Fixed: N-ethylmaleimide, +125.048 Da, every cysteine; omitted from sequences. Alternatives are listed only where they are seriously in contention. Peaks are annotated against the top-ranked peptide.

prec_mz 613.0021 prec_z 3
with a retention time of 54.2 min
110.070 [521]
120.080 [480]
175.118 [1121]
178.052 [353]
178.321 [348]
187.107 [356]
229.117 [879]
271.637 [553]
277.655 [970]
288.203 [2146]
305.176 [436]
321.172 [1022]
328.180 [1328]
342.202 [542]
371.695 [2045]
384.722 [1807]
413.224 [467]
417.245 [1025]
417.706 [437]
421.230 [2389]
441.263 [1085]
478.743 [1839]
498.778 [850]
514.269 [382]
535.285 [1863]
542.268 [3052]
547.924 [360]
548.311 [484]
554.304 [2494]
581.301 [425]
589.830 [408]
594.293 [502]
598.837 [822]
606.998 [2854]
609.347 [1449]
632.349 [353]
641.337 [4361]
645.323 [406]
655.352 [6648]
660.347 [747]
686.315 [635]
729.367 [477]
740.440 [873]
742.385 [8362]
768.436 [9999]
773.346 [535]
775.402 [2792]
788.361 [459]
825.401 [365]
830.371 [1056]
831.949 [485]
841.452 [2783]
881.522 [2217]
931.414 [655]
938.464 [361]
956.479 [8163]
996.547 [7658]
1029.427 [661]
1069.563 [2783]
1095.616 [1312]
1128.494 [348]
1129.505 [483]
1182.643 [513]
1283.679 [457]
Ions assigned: 175.118 is y1, 288.203 is y2, 417.245 is y3, 554.304 is y4, 277.655 is y4++, 641.337 is y5, 321.172 is y5++, 742.385 is y6, 371.695 is y6++, 841.452 is y7, 421.230 is y7++, 956.479 is y8, 478.743 is y8++, 1069.563 is y9, 535.285 is y9++, 1182.643 is y10, 413.224 is b3, 542.268 is b4, 271.637 is b4++, 655.352 is b5, 328.180 is b5++, 768.436 is b6, 384.722 is b6++, 881.522 is b7, 441.263 is b7++, 996.547 is b8, 498.778 is b8++, 1095.616 is b9, 548.311 is b9++, 598.837 is b10++, 775.402 is b13++, 831.949 is b14++, 938.464 is y8-H2O, 589.830 is b10-H2O++, 514.269 is a4, 740.440 is a6, 606.998 is precursor-H2O+++, 229.117 is int. ID, 342.202 is int. LID, 110.070 is immonium H
Peptide: RQQELLIDVTSHEIR
Certainty: confident
Calculated monoisotopic mass: 1835.9854 Da
Precursor error: -0.5 ppm
Intensity explained: 88%
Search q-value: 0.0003
Residues whose order the peaks leave open: R1-Q3

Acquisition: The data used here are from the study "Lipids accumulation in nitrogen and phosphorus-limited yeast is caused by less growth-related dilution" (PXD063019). Species in the dataset: Yarrowia lipolytica and Rhodotorula toruloides. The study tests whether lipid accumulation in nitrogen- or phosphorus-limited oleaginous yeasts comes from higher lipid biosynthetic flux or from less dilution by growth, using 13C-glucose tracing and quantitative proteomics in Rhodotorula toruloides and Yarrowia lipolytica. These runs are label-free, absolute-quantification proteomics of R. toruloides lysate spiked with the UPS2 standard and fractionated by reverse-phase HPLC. Sample conditions: strain: IFO0880; material: cells; method: label-free data-dependent acquisition, Orbitrap Fusion Lumos. Digestion enzyme: trypsin. Ion dissociation was performed by HCD.